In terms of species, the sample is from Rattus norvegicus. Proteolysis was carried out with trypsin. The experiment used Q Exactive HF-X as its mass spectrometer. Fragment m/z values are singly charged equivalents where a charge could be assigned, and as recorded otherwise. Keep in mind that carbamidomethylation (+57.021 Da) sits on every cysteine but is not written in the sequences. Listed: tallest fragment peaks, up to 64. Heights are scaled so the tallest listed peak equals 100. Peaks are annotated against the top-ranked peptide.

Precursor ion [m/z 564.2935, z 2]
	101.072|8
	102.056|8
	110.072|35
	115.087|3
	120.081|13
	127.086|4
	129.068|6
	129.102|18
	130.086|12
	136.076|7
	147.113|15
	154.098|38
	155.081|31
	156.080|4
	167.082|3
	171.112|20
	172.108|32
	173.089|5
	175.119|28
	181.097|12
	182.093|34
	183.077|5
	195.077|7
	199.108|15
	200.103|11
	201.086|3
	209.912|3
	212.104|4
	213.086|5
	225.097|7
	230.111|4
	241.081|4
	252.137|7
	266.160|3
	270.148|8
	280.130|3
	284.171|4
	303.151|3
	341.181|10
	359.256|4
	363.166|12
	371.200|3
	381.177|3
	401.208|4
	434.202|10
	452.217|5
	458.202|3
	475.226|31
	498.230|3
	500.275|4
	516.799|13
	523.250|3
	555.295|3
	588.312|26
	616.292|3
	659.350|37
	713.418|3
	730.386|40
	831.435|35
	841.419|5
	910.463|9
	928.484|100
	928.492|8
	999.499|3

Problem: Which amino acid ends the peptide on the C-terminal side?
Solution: Arginine, i.e. R.

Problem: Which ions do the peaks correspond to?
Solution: y_1 = 175.119; y_4 = 475.226; y_5 = 588.312; y_6 = 659.350; y_7 = 730.386; y_8 = 831.435; y_9 = 928.484; b_2 = 200.103; y_4-NH3 = 458.202; b_2-H2O = 182.093; b_2-NH3 = 183.077; b_3-NH3 = 280.130; b_4-NH3 = 381.177; b_5-NH3 = 452.217; b_6-NH3 = 523.250; a_1 = 101.072; a_2 = 172.108; precursor-H2O^2+ = 555.295; int(LG) = 171.112; int(PT-H2O) = 181.097; int(PT) = 199.108; int(APT-H2O) = 252.137; int(APT) = 270.148; int(APTA) = 341.181

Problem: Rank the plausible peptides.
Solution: QAPTAALGQDR
Confidence: high, 99%

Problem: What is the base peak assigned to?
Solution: m/z 928.484 is assigned as y_9, that is, the last 9 residues (PTAALGQDR), charge 1+.